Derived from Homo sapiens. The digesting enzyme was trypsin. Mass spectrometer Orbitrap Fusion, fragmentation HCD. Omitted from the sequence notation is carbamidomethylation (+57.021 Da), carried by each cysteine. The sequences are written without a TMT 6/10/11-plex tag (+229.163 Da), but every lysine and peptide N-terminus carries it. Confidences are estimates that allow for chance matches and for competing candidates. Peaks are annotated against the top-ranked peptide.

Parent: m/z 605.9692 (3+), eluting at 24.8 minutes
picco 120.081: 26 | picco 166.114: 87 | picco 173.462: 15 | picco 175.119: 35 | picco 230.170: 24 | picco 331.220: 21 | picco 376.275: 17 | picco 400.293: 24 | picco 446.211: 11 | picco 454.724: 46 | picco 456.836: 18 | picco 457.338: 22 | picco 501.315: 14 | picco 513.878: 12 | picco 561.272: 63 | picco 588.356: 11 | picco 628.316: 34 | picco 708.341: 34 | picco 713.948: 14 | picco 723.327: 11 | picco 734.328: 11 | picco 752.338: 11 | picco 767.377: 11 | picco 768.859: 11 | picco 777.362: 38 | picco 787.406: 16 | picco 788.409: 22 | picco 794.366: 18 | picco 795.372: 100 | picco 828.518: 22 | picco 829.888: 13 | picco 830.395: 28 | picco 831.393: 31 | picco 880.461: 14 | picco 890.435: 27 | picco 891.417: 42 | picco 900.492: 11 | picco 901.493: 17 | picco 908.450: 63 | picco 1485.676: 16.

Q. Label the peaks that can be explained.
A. 120.081 (imm(F)), 166.114 (y2^2), 175.119 (y1), 230.170 (cleaved tag), 331.220 (y2), 446.211 (y7-17^2), 454.724 (y7^2), 561.272 (b3), 628.316 (y10^2), 708.341 (b4), 723.327 (y5-17), 734.328 (PAYMDR internal), 767.377 (a5), 777.362 (b5-18), 794.366 (y6-17), 795.372 (b5), 880.461 (a6), 891.417 (y7-17), 908.450 (b6), 1485.676 (b11)

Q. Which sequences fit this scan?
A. SEDFSLPAYMDRR [0.99]

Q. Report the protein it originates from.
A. Cytochrome c oxidase subunit 4 isoform 1, mitochondrial (COX4I1, P13073), residues 30 to 42.

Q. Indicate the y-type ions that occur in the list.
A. y1, y2, y7 and y10.

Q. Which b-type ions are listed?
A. b3, b4, b5, b6 and b11.